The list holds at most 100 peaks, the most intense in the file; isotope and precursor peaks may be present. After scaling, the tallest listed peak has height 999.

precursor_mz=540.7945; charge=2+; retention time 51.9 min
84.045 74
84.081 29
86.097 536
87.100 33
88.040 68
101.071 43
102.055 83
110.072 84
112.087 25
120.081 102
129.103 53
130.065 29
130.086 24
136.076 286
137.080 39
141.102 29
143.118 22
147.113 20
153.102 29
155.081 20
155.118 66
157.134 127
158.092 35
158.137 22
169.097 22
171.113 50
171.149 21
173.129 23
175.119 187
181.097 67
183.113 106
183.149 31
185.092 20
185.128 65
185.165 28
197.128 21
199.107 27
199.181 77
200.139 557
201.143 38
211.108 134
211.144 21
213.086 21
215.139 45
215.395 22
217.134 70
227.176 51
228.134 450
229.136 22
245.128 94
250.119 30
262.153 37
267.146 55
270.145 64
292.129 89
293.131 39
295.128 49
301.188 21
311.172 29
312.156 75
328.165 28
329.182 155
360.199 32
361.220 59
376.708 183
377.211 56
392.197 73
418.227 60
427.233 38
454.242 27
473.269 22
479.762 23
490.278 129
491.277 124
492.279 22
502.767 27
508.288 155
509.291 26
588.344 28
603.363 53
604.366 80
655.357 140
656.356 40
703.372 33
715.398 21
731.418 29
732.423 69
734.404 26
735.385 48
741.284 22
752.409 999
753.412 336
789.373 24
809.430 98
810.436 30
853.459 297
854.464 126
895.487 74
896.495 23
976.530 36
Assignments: y1 +R = 175.119, y2 +S = 262.153, y3 +V = 361.220, y4 +F = 508.288, y5 +F = 655.357, y6 +P = 752.409, y6++ = 376.708, y7 +T = 853.459, y7++ = 427.233, b2 +NL = 228.134, b3 +T = 329.182, y1-NH3 = 158.092, y2-NH3 = 245.128, y4-H2O = 490.278, y6-H2O = 734.404, y6-NH3 = 735.385, y7-H2O++ = 418.227, b2-NH3 = 211.108, b3-H2O = 311.172, b3-NH3 = 312.156, a2 = 200.139, a3 = 301.188, internal TP-CO = 171.113, internal TP-H2O = 181.097, internal LT-H2O = 197.128, internal TP = 199.107, internal LT = 215.139, internal PFF = 392.197, Imm-L/I = 86.097, Imm-R-NH3 = 112.087, Imm-F = 120.081, Imm-L/I 13C = 87.100, a2 13C = 201.143, b2 13C = 229.136, y6++ 13C = 377.211, y4 13C = 509.291, y5 13C = 656.356, y6 13C = 753.412, y7 13C = 854.464
Best candidate: NLTPFFVSR (almost certain, 99%)
PTMs: none | Formula: C51H77N13O13 | Theoretical neutral mass: 1079.5764 Da | Protein match: Proteasome accessory factor PafA2 (FRAAL2870, Q0RLU0) | Species: Frankia alni | Neutral mass: 1079.574 Da | Stretches of unproven order: N1-L2

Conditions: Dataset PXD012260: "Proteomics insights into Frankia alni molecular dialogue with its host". The specimen is from Frankia alni ACN14a. Enzyme: trypsin. Tandem mass spectra were obtained on Q Exactive.